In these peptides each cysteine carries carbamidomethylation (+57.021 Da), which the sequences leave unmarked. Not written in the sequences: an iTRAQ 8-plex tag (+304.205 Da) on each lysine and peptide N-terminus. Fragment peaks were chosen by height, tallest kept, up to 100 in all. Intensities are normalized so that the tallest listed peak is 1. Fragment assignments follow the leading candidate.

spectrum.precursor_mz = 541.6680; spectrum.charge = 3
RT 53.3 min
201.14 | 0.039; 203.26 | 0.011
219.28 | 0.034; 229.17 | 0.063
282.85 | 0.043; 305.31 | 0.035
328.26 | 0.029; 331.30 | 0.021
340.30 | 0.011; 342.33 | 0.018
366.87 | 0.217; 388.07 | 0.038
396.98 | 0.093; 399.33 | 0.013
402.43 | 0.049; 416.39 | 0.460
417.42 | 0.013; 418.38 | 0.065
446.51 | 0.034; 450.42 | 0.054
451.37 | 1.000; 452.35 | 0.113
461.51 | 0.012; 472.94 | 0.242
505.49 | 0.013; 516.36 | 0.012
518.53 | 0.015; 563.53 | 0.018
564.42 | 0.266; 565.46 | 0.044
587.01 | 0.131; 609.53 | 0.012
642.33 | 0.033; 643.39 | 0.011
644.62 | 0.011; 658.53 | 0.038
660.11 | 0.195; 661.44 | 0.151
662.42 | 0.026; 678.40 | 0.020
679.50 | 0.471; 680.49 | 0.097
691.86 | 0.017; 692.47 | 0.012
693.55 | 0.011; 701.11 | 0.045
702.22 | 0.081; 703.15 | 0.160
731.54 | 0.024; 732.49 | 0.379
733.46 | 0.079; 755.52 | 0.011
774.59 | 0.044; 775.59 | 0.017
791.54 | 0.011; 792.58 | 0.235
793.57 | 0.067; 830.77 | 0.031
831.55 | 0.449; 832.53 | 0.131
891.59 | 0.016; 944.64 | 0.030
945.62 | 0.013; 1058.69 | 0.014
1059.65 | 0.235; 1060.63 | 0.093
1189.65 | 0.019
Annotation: 451.37 y1, 564.42 y2, 282.85 y2++, 679.50 y3, 792.58 y4, 396.98 y4++, 891.59 y5, 446.51 y5++, 418.38 b1, 661.44 b3, 732.49 b4, 366.87 b4++, 831.55 b5, 416.39 b5++, 944.64 b6, 1059.65 b7, 587.01 b8++, 774.59 y4-H2O, 472.94 b6++ or y6-H2O++, 452.35 y1 M+1, 565.46 y2 M+1, 680.49 y3 M+1, 733.46 b4 M+1, 775.59 y4-H2O M+1, 793.57 y4 M+1, 832.53 b5 M+1, 945.62 b6 M+1, 1060.63 b7 M+1
Putative peptide: LDQAVLDLK - 0.99
Mods: only the fixed ones; Monoisotopic mass: 1621.9864 Da; Error: -2.6 ppm; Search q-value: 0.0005; Neutral mass: 1621.982 Da; Residues the ladder does not order: D2-Q3

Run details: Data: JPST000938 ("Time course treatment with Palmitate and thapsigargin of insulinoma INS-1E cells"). The material is from Rattus rattus. Conditions of this sample: material: INS-1E insulinoma cells; strain: INS-1E. Digested with trypsin. Tandem mass spectra were obtained on LTQ Orbitrap Velos by means of CID fragmentation. Fragment tolerance: 0.5 m/z.